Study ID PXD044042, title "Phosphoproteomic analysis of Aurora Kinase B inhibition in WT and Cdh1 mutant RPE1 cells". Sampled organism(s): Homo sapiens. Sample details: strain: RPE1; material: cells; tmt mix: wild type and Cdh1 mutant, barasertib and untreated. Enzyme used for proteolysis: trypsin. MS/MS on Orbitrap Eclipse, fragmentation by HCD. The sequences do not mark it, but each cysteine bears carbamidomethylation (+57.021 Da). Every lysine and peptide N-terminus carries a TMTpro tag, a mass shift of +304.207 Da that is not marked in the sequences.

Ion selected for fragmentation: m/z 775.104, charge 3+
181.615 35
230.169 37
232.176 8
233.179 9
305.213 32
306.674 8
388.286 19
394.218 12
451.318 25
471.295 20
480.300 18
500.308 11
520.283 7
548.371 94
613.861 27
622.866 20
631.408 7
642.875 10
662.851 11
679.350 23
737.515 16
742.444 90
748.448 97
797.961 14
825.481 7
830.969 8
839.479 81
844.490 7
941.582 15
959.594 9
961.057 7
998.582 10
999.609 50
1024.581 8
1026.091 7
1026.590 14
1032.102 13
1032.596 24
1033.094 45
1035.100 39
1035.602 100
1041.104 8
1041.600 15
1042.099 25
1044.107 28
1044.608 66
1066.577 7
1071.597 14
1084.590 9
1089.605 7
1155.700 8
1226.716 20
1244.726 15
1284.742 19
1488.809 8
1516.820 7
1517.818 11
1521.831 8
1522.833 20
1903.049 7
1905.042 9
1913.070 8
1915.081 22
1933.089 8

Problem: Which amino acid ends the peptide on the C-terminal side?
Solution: The residue is lysine (K).

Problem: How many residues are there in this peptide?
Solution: Residues: 12.

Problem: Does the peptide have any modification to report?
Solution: Yes, the peptide carries phosphorylation on T10.

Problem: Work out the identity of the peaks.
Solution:
- 451.318: y1 +K
- 548.371: y2 +P
- 520.283: y6 2+
- 662.851: y9 2+ +GVE
- 737.515: b1 +K
- 999.609: b3 +FD
- 500.308: b3 2+
- 1155.700: b5 +GV
- 1284.742: b6 +E
- 642.875: b6 2+
- 797.961: b9 2+ +GPR
- 631.408: y3-H3PO4
- 941.582: y6-H3PO4
- 471.295: y6-H3PO4 2+
- 1226.716: y9-H3PO4
- 613.861: y9-H3PO4 2+
- 1488.809: y11-H3PO4
- 839.479: b10-H3PO4 2+
- 742.444: precursor-H3PO4 3+
- 305.213: tag ion

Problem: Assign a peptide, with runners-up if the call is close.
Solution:
1. KFDGVEGPRT[+79.9663]PK: 99%